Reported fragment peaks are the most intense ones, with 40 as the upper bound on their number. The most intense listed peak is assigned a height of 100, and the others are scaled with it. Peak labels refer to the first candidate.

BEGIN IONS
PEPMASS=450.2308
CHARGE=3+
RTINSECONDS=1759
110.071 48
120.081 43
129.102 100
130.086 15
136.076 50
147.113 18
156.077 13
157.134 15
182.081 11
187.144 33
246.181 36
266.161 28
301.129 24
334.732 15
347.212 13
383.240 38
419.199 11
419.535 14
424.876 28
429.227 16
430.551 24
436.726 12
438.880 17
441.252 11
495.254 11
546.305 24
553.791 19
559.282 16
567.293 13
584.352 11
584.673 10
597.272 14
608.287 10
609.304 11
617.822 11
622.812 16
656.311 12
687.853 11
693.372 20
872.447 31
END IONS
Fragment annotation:
- y2, 246.181
- y3, 383.240
- y4, 546.305
- y5, 693.372
- y8 2+, 553.791
- y9 2+, 617.822
- b5, 656.311
- y9-NH3 2+, 609.304
- internal YHK, 429.227
- imm. H, 110.071
- imm. F, 120.081
- imm. Y, 136.076
First choice: NQREQFYHKV, probability 0.99
Calculated mass: 1347.6684 Da; Precursor error: +1.6 ppm; Intensity explained: 37%; Bonds covered: 6 of 9; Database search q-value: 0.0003; Measured neutral mass: 1347.671 Da

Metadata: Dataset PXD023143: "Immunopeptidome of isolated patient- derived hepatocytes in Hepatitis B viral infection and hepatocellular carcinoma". Sample species: Homo sapiens. Recorded for this sample: extract: HLA-I bound peptides (immunoprecipitation). These are peptides measured without any protease digest. Instrument = Orbitrap Fusion Lumos; fragmentation = HCD.